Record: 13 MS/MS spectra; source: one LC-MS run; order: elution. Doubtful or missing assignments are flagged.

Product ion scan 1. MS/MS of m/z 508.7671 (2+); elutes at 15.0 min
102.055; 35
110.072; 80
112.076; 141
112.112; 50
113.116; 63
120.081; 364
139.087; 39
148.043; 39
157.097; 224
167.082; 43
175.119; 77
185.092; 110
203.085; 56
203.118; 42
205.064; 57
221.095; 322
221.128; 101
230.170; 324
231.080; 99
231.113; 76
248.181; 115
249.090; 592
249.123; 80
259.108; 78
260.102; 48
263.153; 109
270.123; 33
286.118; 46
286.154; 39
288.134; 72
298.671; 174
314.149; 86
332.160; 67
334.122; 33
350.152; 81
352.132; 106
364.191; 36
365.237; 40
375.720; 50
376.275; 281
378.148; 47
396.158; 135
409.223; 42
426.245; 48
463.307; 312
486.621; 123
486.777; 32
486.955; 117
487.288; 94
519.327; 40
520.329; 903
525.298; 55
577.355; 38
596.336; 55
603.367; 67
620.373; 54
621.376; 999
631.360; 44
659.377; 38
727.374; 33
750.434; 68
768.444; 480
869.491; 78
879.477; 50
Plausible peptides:
1. M[+15.9949]TFTGSK[+229.1629] | 99%
Precursor mass error: -1.5 ppm
Intensity explained: 66%
Backbone bonds with an ion: 6 of 6
Protein: Hemocyanin subunit 1 (A0A8K1X2Y2)
Ions assigned:
120.081,imm. F
185.092,b2-CH4SO
221.095,a2
221.128,TF-CO internal
230.170,tag ion
231.080,b2-H2O
231.113,TF-H2O internal
249.090,b2
249.123,TF internal
332.160,b3-CH4SO
375.720,y5-H2O++
376.275,y1
378.148,b3-H2O
396.158,b3
426.245,y6-H2O++
463.307,y2
520.329,y3
603.367,y4-H2O
621.376,y4
750.434,y5-H2O
768.444,y5
869.491,y6

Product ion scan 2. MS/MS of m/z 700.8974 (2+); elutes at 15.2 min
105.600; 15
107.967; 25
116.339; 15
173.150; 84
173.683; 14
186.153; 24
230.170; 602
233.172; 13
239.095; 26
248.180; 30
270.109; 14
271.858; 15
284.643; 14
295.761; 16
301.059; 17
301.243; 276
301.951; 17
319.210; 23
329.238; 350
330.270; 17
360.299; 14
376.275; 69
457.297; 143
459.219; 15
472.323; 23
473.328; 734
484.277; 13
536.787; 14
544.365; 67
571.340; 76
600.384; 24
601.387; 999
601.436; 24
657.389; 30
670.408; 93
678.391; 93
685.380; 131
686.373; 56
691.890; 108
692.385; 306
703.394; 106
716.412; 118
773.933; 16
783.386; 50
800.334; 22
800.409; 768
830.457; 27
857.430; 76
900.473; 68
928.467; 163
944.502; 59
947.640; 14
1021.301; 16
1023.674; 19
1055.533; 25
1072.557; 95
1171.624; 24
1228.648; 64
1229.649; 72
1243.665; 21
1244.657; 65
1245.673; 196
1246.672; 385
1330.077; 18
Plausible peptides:
1. [+229.1629]-VQNNN[+0.9840]GAPK[+229.1629] | 99%
Precursor mass error: -1.6 ppm
Intensity explained: 75%
Backbone bonds with an ion: 8 of 8
Protein: Cryptocyanin (A0A0A6ZD98)
Ions assigned:
230.170,tag ion
301.243,a1
329.238,b1
376.275,y1
457.297,b2
473.328,y2
536.787,y8++
544.365,y3
571.340,b3
601.387,y4
657.389,a4
685.380,b4
691.890,parent-H2O++
692.385,parent-NH3++
716.412,y5
783.386,b5-NH3
800.409,b5
830.457,y6
857.430,b6
900.473,a7
928.467,b7
944.502,y7
1055.533,y8-NH3
1072.557,y8

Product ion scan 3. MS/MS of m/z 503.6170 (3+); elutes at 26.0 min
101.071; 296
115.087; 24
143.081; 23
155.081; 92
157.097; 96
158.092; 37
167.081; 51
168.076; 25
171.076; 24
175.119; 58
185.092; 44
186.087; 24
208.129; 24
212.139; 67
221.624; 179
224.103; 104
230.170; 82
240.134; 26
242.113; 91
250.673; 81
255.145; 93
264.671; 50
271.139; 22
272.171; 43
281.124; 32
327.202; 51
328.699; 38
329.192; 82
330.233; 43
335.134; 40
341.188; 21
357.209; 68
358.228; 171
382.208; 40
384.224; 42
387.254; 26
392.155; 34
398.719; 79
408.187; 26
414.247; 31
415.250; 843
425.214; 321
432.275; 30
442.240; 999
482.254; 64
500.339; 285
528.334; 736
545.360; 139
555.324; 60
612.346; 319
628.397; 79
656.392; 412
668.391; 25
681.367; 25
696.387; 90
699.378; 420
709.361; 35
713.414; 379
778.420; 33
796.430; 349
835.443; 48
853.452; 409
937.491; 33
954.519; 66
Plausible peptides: no reliable match

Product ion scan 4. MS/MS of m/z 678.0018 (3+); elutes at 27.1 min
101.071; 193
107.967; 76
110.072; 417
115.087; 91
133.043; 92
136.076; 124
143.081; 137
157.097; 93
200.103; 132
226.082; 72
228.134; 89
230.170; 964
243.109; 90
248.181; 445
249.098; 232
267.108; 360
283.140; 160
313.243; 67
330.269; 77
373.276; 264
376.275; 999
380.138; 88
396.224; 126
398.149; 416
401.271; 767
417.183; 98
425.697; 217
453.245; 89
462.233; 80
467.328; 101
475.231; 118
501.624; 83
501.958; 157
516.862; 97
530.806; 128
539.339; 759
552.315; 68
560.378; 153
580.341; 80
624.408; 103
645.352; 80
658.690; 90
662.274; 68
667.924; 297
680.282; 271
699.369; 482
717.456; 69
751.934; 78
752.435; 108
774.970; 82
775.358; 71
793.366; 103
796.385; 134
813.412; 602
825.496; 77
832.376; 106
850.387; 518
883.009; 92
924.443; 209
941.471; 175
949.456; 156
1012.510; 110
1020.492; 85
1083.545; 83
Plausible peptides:
1. EHMPANIGVAAQNC[+57.0215]YK[+229.1629] | 99%
Precursor mass error: -1.6 ppm
Intensity explained: 71%
Backbone bonds with an ion: 12 of 15
Protein: Triosephosphate isomerase (E2IQA7)
Ions assigned:
101.071,imm. Q
110.072,imm. H
115.087,AA-CO internal
133.043,imm. C(cam)
136.076,imm. Y
143.081,AA internal
157.097,GV internal
200.103,AQ internal
228.134,NI internal
230.170,tag ion
243.109,QN internal
249.098,b2-H2O
267.108,b2
283.140,PAN internal
376.275,y1
380.138,b3-H2O
396.224,PANI internal
398.149,b3
417.183,b8-NH3++
425.697,b8++
453.245,PANIG internal
475.231,b9++
539.339,y2
552.315,PANIGV internal
662.274,b6-H2O
680.282,b6
699.369,y3
775.358,b7-H2O
793.366,b7
796.385,y4-NH3
813.412,y4
832.376,b8-H2O
850.387,b8
924.443,y5-NH3
941.471,y5
949.456,b9
1012.510,y6
1020.492,b10
1083.545,y7

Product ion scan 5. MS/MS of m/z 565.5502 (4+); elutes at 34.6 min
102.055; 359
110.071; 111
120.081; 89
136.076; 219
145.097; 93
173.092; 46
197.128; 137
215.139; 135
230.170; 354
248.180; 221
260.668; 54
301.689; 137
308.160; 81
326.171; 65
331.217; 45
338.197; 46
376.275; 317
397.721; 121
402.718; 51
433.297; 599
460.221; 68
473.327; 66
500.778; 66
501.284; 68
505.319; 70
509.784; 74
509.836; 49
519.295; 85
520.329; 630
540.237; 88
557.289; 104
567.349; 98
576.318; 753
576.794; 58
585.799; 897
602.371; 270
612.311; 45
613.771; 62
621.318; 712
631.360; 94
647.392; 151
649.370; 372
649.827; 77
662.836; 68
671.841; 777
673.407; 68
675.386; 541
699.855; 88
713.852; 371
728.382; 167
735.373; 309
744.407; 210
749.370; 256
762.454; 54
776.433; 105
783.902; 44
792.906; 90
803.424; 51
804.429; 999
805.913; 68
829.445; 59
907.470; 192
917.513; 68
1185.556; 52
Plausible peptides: no reliable match

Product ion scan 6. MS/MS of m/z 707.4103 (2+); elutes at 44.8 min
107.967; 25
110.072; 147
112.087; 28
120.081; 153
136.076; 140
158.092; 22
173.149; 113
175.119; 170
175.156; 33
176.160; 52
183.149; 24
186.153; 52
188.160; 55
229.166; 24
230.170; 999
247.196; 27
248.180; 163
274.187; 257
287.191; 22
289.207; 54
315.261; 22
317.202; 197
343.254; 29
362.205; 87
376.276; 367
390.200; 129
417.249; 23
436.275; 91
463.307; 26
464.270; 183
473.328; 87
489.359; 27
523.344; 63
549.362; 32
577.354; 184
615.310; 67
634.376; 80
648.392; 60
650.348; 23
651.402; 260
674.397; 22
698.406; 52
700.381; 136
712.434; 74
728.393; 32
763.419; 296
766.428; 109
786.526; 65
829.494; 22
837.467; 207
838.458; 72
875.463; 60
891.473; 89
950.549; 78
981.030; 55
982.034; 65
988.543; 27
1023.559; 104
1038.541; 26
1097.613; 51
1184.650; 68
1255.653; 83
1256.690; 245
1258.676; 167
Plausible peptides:
1. [+229.1629]-SFIAN[+0.9840]QFK[+229.1629] | 99%
Precursor mass error: -0.6 ppm
Intensity explained: 53%
Backbone bonds with an ion: 7 of 7
Protein: Sarcoplasmic calcium-binding protein variant c (SCPc, A0A0B5JJZ2)
Ions assigned:
120.081,imm. F
230.170,tag ion
289.207,a1
317.202,b1
376.276,y1
436.275,a2
464.270,b2
523.344,y2
549.362,a3
577.354,b3
634.376,y3-NH3
648.392,b4
651.402,y3
698.406,parent-H2O++
763.419,b5
766.428,y4
837.467,y5
891.473,b6
950.549,y6
1038.541,b7
1097.613,y7

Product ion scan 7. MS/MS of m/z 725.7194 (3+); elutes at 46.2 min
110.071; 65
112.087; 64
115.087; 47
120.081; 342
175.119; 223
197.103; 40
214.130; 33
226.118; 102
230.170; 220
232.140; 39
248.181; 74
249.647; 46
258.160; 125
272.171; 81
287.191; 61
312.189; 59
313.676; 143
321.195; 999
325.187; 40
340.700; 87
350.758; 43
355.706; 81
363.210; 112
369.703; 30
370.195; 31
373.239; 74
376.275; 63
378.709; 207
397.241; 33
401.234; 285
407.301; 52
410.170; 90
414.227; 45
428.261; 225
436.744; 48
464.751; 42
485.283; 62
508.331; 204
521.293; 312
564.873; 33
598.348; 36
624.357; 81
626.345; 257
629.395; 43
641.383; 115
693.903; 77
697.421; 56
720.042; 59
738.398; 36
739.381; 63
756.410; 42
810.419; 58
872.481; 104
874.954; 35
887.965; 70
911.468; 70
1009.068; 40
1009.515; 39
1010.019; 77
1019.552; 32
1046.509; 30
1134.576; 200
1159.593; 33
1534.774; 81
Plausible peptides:
1. [+229.1629]-GNPQVFFDITAN[+0.9840]GRPVGR | 99%
Precursor mass error: -3.3 ppm
Intensity explained: 70%
Backbone bonds with an ion: 13 of 17
Protein: Peptidyl-prolyl cis-trans isomerase (F5ANJ0)
Ions assigned:
112.087,imm. R-NH3
120.081,imm. F
175.119,y1
214.130,y2-H2O
226.118,PQ internal
230.170,tag ion
232.140,y2
287.191,b1
321.195,y6++
325.187,PQV internal
370.195,y7-NH3++
373.239,a2
378.709,y7++
401.234,b2
410.170,FFD internal
414.227,y8++
428.261,y4
464.751,y9++
521.293,y10++
598.348,a4
624.357,y6-NH3
626.345,b4
641.383,y6
720.042,parent-NH3+++
739.381,y7-NH3
756.410,y7
810.419,y8-NH3
872.481,b6
887.965,y16++
911.468,y9-NH3
1019.552,b7
1134.576,b8
1534.774,b12

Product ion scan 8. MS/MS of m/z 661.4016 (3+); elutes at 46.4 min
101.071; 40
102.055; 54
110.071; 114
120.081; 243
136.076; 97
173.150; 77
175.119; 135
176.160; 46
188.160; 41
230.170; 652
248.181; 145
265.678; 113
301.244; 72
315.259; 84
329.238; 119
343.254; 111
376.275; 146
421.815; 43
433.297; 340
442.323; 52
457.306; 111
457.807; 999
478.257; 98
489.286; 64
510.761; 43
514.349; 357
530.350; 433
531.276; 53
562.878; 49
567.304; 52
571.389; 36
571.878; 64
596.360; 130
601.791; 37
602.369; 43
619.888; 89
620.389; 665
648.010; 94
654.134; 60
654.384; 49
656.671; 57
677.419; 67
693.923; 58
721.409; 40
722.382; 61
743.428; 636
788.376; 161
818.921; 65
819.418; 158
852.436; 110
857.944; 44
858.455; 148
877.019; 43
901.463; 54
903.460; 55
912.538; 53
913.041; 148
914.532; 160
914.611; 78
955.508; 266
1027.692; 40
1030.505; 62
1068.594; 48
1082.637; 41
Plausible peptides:
1. [+229.1629]-VIK[+229.1629]DLPN[+0.9840]FYGK[+229.1629] | 99%
Precursor mass error: -1.4 ppm
Intensity explained: 59%
Backbone bonds with an ion: 9 of 10
Protein: Hemocyanin subunit 1 (A0A8K1X2Y2)
Ions assigned:
120.081,imm. F
136.076,imm. Y
230.170,tag ion
301.244,a1
329.238,b1
376.275,y1
433.297,y2
442.323,b2
457.807,b4++
478.257,y6++
514.349,b5++
562.878,b6++
596.360,y3
620.389,b7++
693.923,b8++
743.428,y4
858.455,y5
914.611,b4
955.508,y6
1027.692,b5
1068.594,y7

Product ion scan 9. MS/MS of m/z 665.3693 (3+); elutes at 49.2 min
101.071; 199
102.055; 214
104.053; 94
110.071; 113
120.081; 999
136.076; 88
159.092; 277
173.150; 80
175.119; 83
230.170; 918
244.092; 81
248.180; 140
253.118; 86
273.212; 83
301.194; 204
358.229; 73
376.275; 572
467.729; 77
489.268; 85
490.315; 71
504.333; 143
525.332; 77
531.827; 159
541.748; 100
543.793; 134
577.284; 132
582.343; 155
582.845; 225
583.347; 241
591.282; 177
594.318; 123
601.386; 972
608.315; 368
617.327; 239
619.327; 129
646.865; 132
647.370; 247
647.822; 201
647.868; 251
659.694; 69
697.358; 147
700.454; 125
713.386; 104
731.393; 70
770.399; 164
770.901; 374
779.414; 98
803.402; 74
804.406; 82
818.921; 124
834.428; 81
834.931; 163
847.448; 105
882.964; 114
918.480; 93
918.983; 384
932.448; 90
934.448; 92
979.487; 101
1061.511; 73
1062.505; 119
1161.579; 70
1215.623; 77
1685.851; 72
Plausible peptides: unknown

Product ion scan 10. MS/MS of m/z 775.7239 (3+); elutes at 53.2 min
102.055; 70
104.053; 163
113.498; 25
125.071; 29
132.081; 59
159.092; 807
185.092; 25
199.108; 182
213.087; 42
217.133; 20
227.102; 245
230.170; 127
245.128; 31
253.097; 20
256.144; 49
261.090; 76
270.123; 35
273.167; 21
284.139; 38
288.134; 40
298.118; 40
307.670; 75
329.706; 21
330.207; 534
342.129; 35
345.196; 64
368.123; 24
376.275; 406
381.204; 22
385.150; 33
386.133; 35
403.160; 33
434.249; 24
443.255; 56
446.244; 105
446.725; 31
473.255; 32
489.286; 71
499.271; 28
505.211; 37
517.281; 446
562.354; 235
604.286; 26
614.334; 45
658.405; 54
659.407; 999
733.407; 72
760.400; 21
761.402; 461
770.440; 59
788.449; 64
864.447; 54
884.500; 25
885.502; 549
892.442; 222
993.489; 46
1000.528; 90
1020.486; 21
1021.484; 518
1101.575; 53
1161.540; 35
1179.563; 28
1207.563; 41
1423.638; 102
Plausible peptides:
1. [+229.1629]-DTAPFMEW[+15.9949]TDPEPWK[+229.1629] via the M+1 peak | 90%
Intensity explained: 89%
Backbone bonds with an ion: 14 of 14
Protein: Farnesoic acid O-methyltransferase (FAMeT, D0ENM5)
Ions assigned:
102.055,imm. E
104.053,imm. M
159.092,imm. W
185.092,DP-CO internal
199.108,PE-CO internal
213.087,DP internal
217.133,PF-CO internal
227.102,PE internal
230.170,tag ion
245.128,PF internal
256.144,PW-CO internal
261.090,ME internal
273.167,y2-NH3++
284.139,PW internal
330.207,y3++
342.129,DPE internal
345.196,b1
376.275,y1
434.249,y5-H2O++
443.255,y5++
446.244,b2
489.286,a3
499.271,b3-H2O
505.211,PFME internal
517.281,b3
562.354,y2
614.334,b4
659.407,y3
733.407,a5
761.402,b5
770.440,y4-H2O
788.449,y4
864.447,a6
885.502,y5
892.442,b6
993.489,a7
1000.528,y6
1021.484,b7
1101.575,y7

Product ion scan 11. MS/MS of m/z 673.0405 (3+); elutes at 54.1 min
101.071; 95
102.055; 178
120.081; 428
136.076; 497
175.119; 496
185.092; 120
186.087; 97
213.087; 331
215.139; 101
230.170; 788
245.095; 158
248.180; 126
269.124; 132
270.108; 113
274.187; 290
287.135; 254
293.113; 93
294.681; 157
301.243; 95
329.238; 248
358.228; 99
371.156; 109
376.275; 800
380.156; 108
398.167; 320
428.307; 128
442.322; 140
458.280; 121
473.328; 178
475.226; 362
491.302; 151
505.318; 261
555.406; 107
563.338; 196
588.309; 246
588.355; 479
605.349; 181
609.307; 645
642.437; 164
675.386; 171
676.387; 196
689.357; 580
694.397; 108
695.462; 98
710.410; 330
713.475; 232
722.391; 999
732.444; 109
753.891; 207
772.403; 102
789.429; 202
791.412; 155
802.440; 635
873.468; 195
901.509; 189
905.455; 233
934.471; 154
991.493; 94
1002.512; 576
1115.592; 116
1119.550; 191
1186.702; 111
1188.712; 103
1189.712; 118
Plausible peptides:
1. [+229.1629]-SVFFYEILNSPDK[+229.1629] | 98%
Precursor mass error: +1.1 ppm
Intensity explained: 34%
Backbone bonds with an ion: 10 of 12
Cleavage: one end was not made by the enzyme
Ions assigned:
102.055,imm. E
120.081,imm. F
136.076,imm. Y
230.170,tag ion
294.681,y3++
376.275,y1
491.302,y2
563.338,b3
588.355,y3
675.386,y4
710.410,b4
772.403,y5-NH3
789.429,y5
873.468,b5
1002.512,b6
1115.592,b7

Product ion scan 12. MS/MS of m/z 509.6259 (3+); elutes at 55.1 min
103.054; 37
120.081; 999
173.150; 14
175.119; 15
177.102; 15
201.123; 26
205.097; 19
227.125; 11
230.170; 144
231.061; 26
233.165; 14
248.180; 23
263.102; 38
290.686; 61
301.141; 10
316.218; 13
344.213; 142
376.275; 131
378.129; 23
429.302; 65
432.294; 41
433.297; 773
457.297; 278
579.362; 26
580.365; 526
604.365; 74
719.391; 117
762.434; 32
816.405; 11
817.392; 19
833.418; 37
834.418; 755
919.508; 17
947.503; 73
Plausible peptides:
1. [+229.1629]-NIFDDIFGK[+229.1629] | 99%
Precursor mass error: +0.8 ppm
Intensity explained: 94%
Backbone bonds with an ion: 8 of 8
Protein: Anti-lipopolysaccharide factor 2 (ALF-2, D0V3Y7)
Cleavage: one end was not made by the enzyme
Ions assigned:
120.081,imm. F
177.102,FG-CO internal
205.097,FG internal
230.170,tag ion
231.061,DD internal
263.102,FD internal
290.686,y3++
316.218,a1
344.213,b1
376.275,y1
378.129,FDD internal
429.302,a2
433.297,y2
457.297,b2
580.365,y3
604.365,b3
719.391,b4
816.405,b5-H2O
817.392,b5-NH3
834.418,b5
919.508,a6
947.503,b6

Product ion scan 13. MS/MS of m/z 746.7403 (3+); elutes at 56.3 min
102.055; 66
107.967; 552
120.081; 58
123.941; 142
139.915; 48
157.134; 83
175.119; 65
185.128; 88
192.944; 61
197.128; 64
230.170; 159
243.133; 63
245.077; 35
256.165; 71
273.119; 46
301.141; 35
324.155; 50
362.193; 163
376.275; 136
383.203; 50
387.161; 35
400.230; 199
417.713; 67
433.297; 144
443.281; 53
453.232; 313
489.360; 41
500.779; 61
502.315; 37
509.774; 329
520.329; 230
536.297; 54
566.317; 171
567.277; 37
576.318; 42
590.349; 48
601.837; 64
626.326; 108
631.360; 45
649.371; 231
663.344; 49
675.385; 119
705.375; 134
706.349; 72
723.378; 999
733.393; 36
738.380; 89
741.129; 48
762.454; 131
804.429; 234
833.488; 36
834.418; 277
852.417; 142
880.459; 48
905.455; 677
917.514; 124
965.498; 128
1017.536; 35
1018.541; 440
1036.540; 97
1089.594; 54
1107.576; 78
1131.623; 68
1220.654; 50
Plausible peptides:
1. [+229.1629]-TSTGVEITAGGSNALESGK[+229.1629] via the M+1 peak | 99%
Intensity explained: 27%
Backbone bonds with an ion: 11 of 18
Protein: Voltage-dependent anion-selective channel (D9IG67)
Ions assigned:
102.055,imm. E
230.170,tag ion
376.275,y1
433.297,y2
502.315,y3-H2O
520.329,y3
576.318,b4
631.360,y4-H2O
649.371,y4
675.385,b5
762.454,y5
804.429,b6
833.488,y6
917.514,b7
1017.536,y8-NH3
1018.541,y8-NH3 iso1
1089.594,b9

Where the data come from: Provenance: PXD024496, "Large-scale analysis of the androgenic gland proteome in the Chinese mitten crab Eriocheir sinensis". Organism(s): Eriocheir sinensis. The sample: material: androgenic gland. Proteolysis was carried out with trypsin. The measurements used Q Exactive HF as the mass spectrometer and HCD for fragmentation.